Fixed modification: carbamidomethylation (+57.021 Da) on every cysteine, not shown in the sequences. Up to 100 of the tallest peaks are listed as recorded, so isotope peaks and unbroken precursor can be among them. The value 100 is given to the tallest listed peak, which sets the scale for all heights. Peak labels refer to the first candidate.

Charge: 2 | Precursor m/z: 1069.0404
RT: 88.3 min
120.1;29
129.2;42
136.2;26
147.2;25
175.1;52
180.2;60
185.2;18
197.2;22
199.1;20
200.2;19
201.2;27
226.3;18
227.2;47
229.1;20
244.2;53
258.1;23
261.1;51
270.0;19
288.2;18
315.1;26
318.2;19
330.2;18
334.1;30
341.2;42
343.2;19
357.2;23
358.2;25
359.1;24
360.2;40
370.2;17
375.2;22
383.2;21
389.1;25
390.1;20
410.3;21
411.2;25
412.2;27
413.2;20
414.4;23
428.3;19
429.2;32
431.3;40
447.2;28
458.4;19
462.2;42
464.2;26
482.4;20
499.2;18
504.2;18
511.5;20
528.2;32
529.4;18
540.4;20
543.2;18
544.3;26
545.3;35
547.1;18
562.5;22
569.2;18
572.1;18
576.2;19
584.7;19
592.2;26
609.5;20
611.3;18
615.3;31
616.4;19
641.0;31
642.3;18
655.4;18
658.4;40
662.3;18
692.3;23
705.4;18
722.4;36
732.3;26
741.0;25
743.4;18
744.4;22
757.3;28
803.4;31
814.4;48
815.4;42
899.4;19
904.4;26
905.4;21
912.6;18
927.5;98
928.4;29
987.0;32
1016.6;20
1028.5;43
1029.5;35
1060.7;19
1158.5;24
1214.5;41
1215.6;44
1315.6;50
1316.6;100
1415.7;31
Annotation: 175.1 (y1 +R), 360.2 (y3 +NA), 431.3 (y4 +A), 544.3 (y5 +L), 615.3 (y6 +A), 744.4 (y7 +E), 1158.5 (y11), 1215.6 (y12 +G), 1316.6 (y13 +T), 1415.7 (y14 +V), 261.1 (b2 +LM[+15.9949]), 318.2 (b3 +G), 447.2 (b4 +E), 722.4 (b6 +QF), 229.1 (y2-NH3), 429.2 (b4-H2O), 705.4 (b6-NH3), 803.4 (b7-H2O), 904.4 (b8-H2O), 547.1 (a5), 120.1 (F immonium)
Leading candidate: LM[+15.9949]GEQFVTGETIAEALANAR (fairly high)
Chemical formula: C91H149N25O32S
Calculated mass: 2136.0521 Da
Error: +6.6 ppm
Share of listed intensity explained: 25%
Bond coverage: 13 of 19
Precursor neutral mass: 2136.066 Da
Order taken from the database: L1-M2, Q5-F6, E10-A13, N18-A19

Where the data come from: Proteins were subjected to digestion with trypsin. Source instrument: Orbitrap Fusion Lumos. Fragment tolerance: 0.5 m/z.